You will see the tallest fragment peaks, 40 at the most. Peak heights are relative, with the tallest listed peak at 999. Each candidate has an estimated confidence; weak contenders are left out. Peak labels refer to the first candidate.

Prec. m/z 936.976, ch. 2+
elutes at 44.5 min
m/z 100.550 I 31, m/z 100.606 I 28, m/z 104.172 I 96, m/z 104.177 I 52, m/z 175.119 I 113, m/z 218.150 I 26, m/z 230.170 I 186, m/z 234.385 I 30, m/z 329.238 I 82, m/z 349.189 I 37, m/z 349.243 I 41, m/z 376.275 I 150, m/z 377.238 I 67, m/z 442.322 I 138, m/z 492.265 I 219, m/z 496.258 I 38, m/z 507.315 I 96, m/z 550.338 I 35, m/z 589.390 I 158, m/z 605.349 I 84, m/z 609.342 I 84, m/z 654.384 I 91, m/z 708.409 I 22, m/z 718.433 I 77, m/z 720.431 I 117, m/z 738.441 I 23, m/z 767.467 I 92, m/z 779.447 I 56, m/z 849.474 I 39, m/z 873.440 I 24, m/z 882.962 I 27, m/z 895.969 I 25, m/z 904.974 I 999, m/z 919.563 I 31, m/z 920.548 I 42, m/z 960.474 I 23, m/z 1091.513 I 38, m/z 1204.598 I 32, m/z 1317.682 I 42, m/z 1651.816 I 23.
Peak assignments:
175.119: y1+
377.238: b1+
492.265: b2+
605.349: b3+
718.433: b4+
849.474: b5+
873.440: y8-CH4SO+
960.474: y9-CH4SO+
1091.513: y10-CH4SO+
1204.598: y11-CH4SO+
1317.682: y12-CH4SO+
349.243: a1+
904.974: p-CH4SO++
230.170: tag ion
Candidates, best first:
1) (+229.16)-FDIIMSGM(+15.99)TVTQER (80%)
2) (+229.16)-FDIIM(+15.99)SGMTVTQER (5%)

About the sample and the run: The sample material stems from Oceanidesulfovibrio marinus. The sample: run type: fraction series; strain: CS1; material: cells. The protease used was trypsin. Fragment spectra were generated by HCD and measured on Q Exactive Plus.